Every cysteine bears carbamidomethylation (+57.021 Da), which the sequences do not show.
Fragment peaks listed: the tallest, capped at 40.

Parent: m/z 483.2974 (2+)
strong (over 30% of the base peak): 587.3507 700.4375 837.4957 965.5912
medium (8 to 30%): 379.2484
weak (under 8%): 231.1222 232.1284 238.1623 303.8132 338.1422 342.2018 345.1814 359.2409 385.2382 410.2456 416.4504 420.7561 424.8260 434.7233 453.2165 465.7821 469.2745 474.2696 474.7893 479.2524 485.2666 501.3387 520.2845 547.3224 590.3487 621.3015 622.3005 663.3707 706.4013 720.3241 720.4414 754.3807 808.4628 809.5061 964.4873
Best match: KHLLDLAR
Certainty: almost certain
Elemental formula: C43H76N14O11; Precursor error: -1.6 ppm; Explained intensity: 71%; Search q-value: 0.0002; Protein's organism: Caulobacter vibrioides
Peaks accounted for: y3 359.24, y4 474.27, y5 587.35, y6 700.44, y7 837.50, b3 379.25, b6 720.44, y7-H2O²⁺ 410.25, p-NH3²⁺ 474.79, p 965.59, internal LLD 342.20

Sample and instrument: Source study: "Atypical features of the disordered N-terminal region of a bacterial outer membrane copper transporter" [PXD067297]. Sample species: Caulobacter vibrioides NA1000. Recorded for this sample: strain: NA1000; medium: PYE. Proteins were digested with trypsin. The instrument used was timsTOF Pro.